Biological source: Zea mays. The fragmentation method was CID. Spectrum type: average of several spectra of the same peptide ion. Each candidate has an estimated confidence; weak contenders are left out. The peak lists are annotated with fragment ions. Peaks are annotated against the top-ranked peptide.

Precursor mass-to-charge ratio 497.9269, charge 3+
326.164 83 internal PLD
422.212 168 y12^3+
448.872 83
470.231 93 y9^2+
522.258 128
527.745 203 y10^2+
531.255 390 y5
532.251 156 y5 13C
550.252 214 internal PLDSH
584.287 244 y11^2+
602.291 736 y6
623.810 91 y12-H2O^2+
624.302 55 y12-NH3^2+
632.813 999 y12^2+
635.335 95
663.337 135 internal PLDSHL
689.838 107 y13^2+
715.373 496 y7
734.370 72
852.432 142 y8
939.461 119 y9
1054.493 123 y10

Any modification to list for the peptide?
No, none to report.

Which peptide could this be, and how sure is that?
LNPLDSHLAGANNR [99%]